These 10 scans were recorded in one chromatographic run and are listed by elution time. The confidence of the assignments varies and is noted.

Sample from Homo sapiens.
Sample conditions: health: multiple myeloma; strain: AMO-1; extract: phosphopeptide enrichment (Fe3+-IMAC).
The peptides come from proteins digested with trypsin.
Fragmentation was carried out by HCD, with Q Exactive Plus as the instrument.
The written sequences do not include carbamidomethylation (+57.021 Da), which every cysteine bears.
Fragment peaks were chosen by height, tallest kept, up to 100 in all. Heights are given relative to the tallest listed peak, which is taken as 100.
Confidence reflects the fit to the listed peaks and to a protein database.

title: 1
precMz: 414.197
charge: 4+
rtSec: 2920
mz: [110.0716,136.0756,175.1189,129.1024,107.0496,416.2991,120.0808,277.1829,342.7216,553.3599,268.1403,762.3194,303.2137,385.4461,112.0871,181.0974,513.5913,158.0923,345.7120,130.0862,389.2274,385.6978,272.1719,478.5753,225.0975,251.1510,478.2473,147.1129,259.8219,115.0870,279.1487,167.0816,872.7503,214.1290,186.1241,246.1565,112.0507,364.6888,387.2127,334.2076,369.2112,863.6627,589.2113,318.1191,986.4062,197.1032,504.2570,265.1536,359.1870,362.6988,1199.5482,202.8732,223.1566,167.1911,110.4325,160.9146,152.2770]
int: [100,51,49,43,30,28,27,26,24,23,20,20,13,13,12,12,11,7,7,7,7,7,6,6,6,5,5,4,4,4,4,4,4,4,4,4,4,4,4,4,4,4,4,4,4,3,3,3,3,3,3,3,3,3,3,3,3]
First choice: QRFY[Phospho]SDSHHLKR (prob. 55%) / QRFYS[Phospho]DSHHLKR (prob. 45%)
Localization is not certain.
Taxon: Homo sapiens
Identified fragments for the first candidate:
ion	m/z
imm(H)	110.0716
imm(R-NH3)	112.0871
imm(F)	120.0808
imm(Y)	136.0756
y1-NH3	158.0923
y1	175.1189
SH-CO internal	197.1032
HL-CO internal	223.1566
SH internal	225.0975
HL internal	251.1510
y6 3+	259.8219
b2-NH3	268.1403
y4 2+	277.1829
y2	303.2137
y5 2+	345.7120
y6 2+	389.2274
y3	416.2991
y4	553.3599

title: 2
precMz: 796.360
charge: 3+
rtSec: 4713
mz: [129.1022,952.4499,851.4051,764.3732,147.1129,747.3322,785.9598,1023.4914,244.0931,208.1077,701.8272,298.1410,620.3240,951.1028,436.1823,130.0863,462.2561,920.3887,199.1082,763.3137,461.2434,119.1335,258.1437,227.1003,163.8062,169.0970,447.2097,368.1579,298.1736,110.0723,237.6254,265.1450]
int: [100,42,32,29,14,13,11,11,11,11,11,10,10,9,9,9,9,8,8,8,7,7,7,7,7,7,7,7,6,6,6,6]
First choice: NEKPTQSVSS[Phospho]PEATSGSTGSVEK (prob. 60%) / NEKPTQSVS[Phospho]SPEATSGSTGSVEK (prob. 15%) / NEKPTQS[Phospho]VSSPEATSGSTGSVEK (prob. 10%) / NEKPT[Phospho]QSVSSPEATSGSTGSVEK (prob. 5%)
Localization is not certain.
Taxon: Homo sapiens
Identified fragments for the first candidate:
ion	m/z
y1-H2O	129.1022
y1-NH3	130.0863
y1	147.1129
b2	244.0931
y2-H2O	258.1437
PEA internal	298.1410
y4	462.2561
y6	620.3240
y8	764.3732
y9	851.4051
y10	952.4499
y11	1023.4914

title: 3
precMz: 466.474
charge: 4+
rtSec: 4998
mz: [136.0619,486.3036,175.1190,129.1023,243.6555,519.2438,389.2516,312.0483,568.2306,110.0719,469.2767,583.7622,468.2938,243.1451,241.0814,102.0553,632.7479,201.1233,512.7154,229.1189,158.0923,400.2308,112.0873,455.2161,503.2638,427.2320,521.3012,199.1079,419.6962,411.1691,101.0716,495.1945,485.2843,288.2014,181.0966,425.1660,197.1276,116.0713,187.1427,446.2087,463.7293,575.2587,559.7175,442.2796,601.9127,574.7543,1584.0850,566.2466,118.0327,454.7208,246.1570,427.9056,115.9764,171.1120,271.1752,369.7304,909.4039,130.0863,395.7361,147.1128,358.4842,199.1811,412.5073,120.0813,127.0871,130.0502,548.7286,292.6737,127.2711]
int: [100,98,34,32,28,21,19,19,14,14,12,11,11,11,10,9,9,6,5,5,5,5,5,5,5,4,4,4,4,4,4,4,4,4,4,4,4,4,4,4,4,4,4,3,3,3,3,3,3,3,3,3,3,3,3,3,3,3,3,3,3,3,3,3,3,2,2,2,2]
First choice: KNS[Phospho]TGSGHSAQELPTIR (prob. 35%) / KNSTGS[Phospho]GHSAQELPTIR (prob. 35%) / KNST[Phospho]GSGHSAQELPTIR (prob. 15%) / KNSTGSGHS[Phospho]AQELPTIR (prob. 5%)
Localization is not certain.
Taxon: Homo sapiens
Identified fragments for the first candidate:
ion	m/z
imm(Q)	101.0716
imm(E)	102.0553
imm(H)	110.0719
imm(R-NH3)	112.0873
y1-NH3	158.0923
PT-CO internal	171.1120
y1	175.1190
PT-H2O internal	181.0966
PT internal	199.1079
b2	243.1451
y4 2+	243.6555
y2-NH3	271.1752
y2	288.2014
y3	389.2516
b9-H3PO4 2+	419.6962
b8 2+	425.1660
b10-H3PO4 2+	455.2161
y4-H2O	468.2938
y4-NH3	469.2767
y4	486.3036
b10-H2O 2+	495.1945
b11-H3PO4 2+	519.2438
b11-NH3 2+	559.7175
b11 2+	568.2306
b12-H3PO4 2+	583.7622
b12 2+	632.7479

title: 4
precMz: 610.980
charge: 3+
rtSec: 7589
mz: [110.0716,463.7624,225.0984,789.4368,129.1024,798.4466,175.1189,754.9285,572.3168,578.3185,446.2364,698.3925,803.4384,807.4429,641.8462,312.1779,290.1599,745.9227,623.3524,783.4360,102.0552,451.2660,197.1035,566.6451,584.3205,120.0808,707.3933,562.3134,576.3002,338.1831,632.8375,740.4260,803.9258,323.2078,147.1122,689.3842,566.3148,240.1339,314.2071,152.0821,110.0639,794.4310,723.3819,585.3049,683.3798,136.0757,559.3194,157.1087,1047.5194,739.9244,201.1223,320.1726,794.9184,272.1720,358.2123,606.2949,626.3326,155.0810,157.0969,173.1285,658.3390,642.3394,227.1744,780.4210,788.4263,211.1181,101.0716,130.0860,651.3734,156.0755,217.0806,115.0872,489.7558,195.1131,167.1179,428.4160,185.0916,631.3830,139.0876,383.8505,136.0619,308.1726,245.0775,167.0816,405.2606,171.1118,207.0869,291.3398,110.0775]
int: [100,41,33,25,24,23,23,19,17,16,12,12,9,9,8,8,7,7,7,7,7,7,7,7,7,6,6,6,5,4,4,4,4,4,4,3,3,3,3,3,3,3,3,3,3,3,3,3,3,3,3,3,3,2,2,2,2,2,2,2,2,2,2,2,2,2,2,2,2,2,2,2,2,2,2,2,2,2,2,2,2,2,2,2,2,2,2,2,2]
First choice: HSLLLSSS[Phospho]PNRIPSSR (prob. 70%) / HSLLLSS[Phospho]SPNRIPSSR (prob. 20%) / HSLLLS[Phospho]SSPNRIPSSR (prob. 5%)
Localization is not certain.
Identified fragments for the first candidate:
ion	m/z
imm(H)	110.0716
PS-CO internal	157.0969
y1-H2O	157.1087
PS-H2O internal	167.0816
SL-CO internal	173.1285
y1	175.1189
PS internal	185.0916
a2	197.1035
SL internal	201.1223
b2-H2O	207.0869
b2	225.0984
LL internal	227.1744
SLL internal	314.2071
b3-H2O	320.1726
b3	338.1831
y6 2+	358.2123
y4	446.2364
b4	451.2660
y8 2+	463.7624
y5	559.3194
precursor-H3PO4 3+	578.3185
y11-H3PO4 2+	585.3049
y12-H3PO4 2+	641.8462
y6-NH3	698.3925
y14-H3PO4 2+	754.9285
y14-H2O 2+	794.9184
y15-H3PO4 2+	798.4466
y14 2+	803.9258
b8-H3PO4	807.4429

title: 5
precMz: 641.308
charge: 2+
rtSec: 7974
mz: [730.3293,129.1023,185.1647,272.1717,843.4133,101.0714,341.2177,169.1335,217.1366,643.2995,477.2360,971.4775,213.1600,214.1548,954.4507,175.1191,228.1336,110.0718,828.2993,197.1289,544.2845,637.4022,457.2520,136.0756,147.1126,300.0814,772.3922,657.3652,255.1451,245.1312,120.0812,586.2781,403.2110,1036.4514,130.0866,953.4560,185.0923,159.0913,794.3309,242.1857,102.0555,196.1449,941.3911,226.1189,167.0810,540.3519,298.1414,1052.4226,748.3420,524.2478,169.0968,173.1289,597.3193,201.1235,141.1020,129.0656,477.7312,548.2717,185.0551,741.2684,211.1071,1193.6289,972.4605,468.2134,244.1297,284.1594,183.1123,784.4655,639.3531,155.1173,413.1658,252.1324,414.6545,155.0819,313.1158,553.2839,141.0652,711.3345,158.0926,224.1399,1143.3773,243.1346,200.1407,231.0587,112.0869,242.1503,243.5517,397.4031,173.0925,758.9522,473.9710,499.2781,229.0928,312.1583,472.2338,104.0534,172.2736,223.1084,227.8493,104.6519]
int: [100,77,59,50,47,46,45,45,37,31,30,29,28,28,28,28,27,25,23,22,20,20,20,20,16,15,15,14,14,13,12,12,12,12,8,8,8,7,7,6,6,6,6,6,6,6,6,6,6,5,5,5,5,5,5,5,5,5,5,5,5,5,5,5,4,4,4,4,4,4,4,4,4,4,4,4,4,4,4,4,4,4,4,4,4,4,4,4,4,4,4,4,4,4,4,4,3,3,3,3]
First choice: IVQISGNS[Phospho]MPR (prob. 99%)
Backbone bonds with an ion: 7 of 10
Taxon: Homo sapiens
Identified fragments:
ion	m/z
imm(Q)	101.0714
imm(M)	104.0534
imm(R-NH3)	112.0869
y1-NH3	158.0926
y1	175.1191
a2	185.1647
b2	213.1600
y2-NH3	255.1451
y2	272.1717
b3	341.2177
y3	403.2110
y7 2+	414.6545
y4-H3PO4	472.2338
y5-H3PO4	586.2781
y6-H3PO4	643.2995
y7-H3PO4	730.3293
y6	741.2684
y7	828.2993
y8-H3PO4	843.4133
y8	941.3911
y9-H3PO4	971.4775
y9-NH3	1052.4226

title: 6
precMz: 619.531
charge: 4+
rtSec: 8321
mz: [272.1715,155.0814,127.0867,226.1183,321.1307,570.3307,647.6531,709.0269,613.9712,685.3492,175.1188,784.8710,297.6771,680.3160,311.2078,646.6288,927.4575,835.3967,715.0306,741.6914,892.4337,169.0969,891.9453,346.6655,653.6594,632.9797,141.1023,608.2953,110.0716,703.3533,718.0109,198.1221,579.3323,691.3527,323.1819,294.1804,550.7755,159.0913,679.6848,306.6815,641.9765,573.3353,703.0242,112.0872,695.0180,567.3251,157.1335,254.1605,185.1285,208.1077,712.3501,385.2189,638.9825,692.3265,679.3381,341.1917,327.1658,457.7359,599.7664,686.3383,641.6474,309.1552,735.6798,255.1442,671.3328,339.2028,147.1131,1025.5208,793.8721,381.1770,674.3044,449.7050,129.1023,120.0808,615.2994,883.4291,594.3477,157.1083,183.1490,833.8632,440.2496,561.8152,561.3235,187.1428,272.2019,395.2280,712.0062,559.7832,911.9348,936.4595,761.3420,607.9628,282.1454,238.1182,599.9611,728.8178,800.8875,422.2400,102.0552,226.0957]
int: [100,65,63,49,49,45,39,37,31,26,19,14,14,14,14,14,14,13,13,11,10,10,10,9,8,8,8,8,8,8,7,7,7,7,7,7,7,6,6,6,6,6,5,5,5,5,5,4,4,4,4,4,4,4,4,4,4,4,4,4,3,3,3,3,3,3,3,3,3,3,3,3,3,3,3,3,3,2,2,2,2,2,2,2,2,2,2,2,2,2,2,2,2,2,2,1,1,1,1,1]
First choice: GPALTPIRDEEWGGHS[Phospho]PRS[Phospho]PR (prob. 99%)
Backbone bonds with an ion: 7 of 20
Taxon: Homo sapiens
Identified fragments:
ion	m/z
imm(E)	102.0552
imm(H)	110.0716
imm(R-NH3)	112.0872
a2	127.0867
PA-CO internal	141.1023
b2	155.0814
y1-H2O	157.1083
AL-CO internal	157.1335
imm(W)	159.0913
PA internal	169.0969
y1	175.1188
AL internal	185.1285
a3	198.1221
b3-H2O	208.1077
b3	226.1183
y2-H2O	254.1605
y2-NH3	255.1442
y2	272.1715
y5-H3PO4 2+	297.6771
a4	311.2078
b4	339.2028
y3-H3PO4	341.1917
y5 2+	346.6655
y6-H3PO4 2+	381.1770
IRD internal	385.2189
b5-H2O	422.2400
b5	440.2496
y7-H3PO4 2+	449.7050
y5-H3PO4	594.3477
y10-H3PO4 2+	599.7664
y5	692.3265
y6-H3PO4	761.3420

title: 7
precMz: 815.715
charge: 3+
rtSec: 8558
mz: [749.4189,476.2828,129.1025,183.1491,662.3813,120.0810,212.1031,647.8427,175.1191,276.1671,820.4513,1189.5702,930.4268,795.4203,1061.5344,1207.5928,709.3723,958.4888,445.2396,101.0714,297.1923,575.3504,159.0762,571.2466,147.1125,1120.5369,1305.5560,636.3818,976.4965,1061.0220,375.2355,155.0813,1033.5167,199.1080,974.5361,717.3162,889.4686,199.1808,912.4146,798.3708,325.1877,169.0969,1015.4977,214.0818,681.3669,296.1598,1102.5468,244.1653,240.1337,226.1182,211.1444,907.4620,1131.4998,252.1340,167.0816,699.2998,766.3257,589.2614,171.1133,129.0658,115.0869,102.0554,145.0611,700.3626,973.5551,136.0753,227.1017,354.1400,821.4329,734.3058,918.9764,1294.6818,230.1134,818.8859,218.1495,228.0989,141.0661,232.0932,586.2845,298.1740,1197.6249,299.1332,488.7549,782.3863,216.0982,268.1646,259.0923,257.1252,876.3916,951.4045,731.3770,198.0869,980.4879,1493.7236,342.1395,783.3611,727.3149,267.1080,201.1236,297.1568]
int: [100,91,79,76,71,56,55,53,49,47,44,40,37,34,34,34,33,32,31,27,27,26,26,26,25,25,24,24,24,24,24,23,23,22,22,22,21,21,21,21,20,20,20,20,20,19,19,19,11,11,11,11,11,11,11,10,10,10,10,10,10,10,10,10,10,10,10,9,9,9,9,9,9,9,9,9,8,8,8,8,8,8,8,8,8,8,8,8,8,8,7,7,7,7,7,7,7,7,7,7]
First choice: ASASGSGAQVGGPISSGSS[Phospho]ASSVTVTR (prob. 98%)
Backbone bonds with an ion: 15 of 26
Taxon: Homo sapiens
Identified fragments:
ion	m/z
imm(Q)	101.0714
GA internal	129.0658
b2-H2O	141.0661
SG internal	145.0611
GP internal	155.0813
b2	159.0762
y1	175.1191
PI-CO internal	183.1491
ASG-H2O internal	198.0869
IS internal	201.1236
PI internal	211.1444
b3-H2O	212.1031
SGS-H2O internal	214.0818
ASG internal	216.0982
b3	230.1134
SGS internal	232.0932
GAQ internal	257.1252
GPI internal	268.1646
y2	276.1671
PIS internal	298.1740
b4-H2O	299.1332
GGPI internal	325.1877
y3	375.2355
y9-H3PO4 2+	445.2396
y4	476.2828
y10-H3PO4 2+	488.7549
b8-H2O	571.2466
y5	575.3504
b8	589.2614
y6	662.3813
b9-H2O	699.2998
y15-H3PO4 2+	709.3723
b9	717.3162
y7	749.4189
b10-H2O	798.3708
y8	820.4513
y9-H3PO4	889.4686
b12-H2O	912.4146
b12	930.4268
y10-H3PO4	976.4965
y11-H3PO4	1033.5167
y11	1131.4998
y13-H3PO4	1207.5928
y13	1305.5560

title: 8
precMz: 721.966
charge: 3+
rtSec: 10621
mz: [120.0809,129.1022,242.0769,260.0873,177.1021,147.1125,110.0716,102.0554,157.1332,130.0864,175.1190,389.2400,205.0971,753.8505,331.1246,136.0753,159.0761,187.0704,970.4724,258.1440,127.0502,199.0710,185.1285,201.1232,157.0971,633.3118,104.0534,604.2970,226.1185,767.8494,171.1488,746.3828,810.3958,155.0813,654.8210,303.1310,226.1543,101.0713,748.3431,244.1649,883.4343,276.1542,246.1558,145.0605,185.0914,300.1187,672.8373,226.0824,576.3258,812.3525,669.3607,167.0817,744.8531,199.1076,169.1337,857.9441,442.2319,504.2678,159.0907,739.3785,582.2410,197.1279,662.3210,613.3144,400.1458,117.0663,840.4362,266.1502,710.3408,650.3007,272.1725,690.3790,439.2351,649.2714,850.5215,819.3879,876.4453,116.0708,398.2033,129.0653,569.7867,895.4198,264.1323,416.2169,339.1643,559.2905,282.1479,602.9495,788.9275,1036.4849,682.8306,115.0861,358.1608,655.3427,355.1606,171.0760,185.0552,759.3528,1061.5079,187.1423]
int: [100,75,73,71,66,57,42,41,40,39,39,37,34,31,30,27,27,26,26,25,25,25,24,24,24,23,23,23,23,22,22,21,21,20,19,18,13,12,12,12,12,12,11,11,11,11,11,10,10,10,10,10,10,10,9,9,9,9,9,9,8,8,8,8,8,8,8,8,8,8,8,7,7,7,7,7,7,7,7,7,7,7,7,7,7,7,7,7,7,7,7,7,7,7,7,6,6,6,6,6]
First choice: GSDALS[Phospho]ETSS[Phospho]VSHIEDLEK (prob. 50%) / GSDALSET[Phospho]SS[Phospho]VSHIEDLEK (prob. 15%) / GSDALSETS[Phospho]S[Phospho]VSHIEDLEK (prob. 10%) / GSDALS[Phospho]ETS[Phospho]SVSHIEDLEK (prob. 10%)
Localization is not certain.
Taxon: Homo sapiens
Identified fragments for the first candidate:
ion	m/z
imm(E)	102.0554
imm(H)	110.0716
a2	117.0663
b2-H2O	127.0502
y1-H2O	129.1022
y1-NH3	130.0864
b2	145.0605
y1	147.1125
b3-H2O	242.0769
y2-H2O	258.1440
b3	260.0873
y2	276.1542
a4	303.1310
b4	331.1246
IED internal	358.1608
y3	389.2400
y7 2+	442.2319
y4	504.2678
y10-H3PO4 2+	569.7867
y11-H3PO4 2+	613.3144
y5	633.3118
y6	746.3828
y7	883.4343
y8	970.4724

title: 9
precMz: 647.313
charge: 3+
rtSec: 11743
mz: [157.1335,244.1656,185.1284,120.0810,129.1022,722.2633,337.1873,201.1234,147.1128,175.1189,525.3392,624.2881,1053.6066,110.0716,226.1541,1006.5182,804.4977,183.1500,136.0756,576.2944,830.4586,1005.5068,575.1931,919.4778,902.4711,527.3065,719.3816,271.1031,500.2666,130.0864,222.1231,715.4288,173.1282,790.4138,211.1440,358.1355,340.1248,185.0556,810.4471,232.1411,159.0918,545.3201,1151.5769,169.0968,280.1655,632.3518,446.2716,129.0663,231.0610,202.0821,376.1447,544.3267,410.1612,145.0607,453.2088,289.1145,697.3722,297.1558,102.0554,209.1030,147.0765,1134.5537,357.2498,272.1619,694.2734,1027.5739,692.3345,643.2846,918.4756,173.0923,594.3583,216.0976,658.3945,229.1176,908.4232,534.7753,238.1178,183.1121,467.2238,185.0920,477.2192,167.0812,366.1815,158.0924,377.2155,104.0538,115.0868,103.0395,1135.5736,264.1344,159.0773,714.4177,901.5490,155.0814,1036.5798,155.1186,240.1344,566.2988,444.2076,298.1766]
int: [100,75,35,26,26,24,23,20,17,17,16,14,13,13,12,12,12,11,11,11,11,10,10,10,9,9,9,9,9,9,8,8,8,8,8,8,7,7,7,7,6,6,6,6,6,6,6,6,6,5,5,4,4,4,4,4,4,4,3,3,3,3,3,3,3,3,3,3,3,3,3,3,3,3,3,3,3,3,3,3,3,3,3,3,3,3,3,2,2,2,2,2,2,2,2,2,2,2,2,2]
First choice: ALSSGGSITS[Phospho]PPLS[Phospho]PALPK (prob. 55%) / ALSSGGS[Phospho]ITSPPLS[Phospho]PALPK (prob. 20%) / ALSS[Phospho]GGSITSPPLS[Phospho]PALPK (prob. 15%) / ALSSGGSIT[Phospho]SPPLS[Phospho]PALPK (prob. 5%)
Localization is not certain.
Taxon: Homo sapiens
Identified fragments for the first candidate:
ion	m/z
y1-H2O	129.1022
y1-NH3	130.0864
y1	147.1128
a2	157.1335
b2	185.1284
SGG internal	202.0821
y2-H2O	226.1541
y2	244.1656
b3	272.1619
SSGG internal	289.1145
y3	357.2498
y9 2+	500.2666
y5	525.3392
y10-H3PO4 2+	534.7753
y6-H3PO4	594.3583
PPLS[Phospho]PA internal	643.2846
y6	692.3345
y8-H3PO4	804.4977
y9-H3PO4	901.5490
y8	902.4711

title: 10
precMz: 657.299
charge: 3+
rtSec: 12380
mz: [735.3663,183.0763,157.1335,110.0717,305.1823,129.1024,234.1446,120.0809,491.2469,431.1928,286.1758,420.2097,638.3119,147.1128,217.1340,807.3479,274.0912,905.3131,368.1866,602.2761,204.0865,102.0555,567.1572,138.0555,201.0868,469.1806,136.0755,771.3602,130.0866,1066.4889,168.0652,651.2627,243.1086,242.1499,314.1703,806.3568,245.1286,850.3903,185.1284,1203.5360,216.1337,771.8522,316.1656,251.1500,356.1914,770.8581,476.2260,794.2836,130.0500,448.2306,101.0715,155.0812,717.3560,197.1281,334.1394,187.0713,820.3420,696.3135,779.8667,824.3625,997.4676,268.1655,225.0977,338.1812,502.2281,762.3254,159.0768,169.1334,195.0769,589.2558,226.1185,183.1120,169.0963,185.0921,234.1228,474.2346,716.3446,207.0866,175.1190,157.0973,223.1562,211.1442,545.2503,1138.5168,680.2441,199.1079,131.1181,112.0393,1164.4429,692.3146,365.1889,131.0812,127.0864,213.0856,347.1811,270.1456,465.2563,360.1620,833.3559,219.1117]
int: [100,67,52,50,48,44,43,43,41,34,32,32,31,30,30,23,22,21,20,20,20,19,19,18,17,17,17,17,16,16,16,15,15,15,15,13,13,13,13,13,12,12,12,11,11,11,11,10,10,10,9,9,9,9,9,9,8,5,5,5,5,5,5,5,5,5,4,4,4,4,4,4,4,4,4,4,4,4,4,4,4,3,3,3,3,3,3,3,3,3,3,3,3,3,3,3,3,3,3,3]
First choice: [Acetyl]-SAIQNLHS[Phospho]FDPFADASK (prob. 90%)
Backbone bonds with an ion: 13 of 16
Taxon: Homo sapiens
Identified fragments:
ion	m/z
imm(Q)	101.0715
a1	102.0555
imm(H)	110.0717
imm(F)	120.0809
y1-H2O	129.1024
b1	130.0500
y1-NH3	130.0866
AS-CO internal	131.0812
y1	147.1128
AI-CO internal	157.1335
AS internal	159.0768
b2-H2O	183.0763
DP-CO internal	185.0921
AI internal	185.1284
AD internal	187.0713
b2	201.0868
DP internal	213.0856
y2-H2O	216.1337
PF-CO internal	217.1340
FA internal	219.1117
LH-CO internal	223.1562
y2	234.1446
IQ internal	242.1499
QN internal	243.1086
PF internal	245.1286
LH internal	251.1500
a3	286.1758
y3	305.1823
b3	314.1703
PFA internal	316.1656
FAD internal	334.1394
IQN internal	356.1914
y7 2+	368.1866
y4	420.2097
DPFA internal	431.1928
y5	491.2469
PFADA internal	502.2281
HS[Phospho]FD internal	567.1572
y11-H3PO4 2+	602.2761
y6	638.3119
y11 2+	651.2627
y7-H2O	717.3560
y7	735.3663
y14-H3PO4 2+	779.8667
y14-NH3 2+	820.3420
b14 2+	833.3559
y8	850.3903
y9	997.4676
y10-H3PO4	1066.4889
y11-H3PO4	1203.5360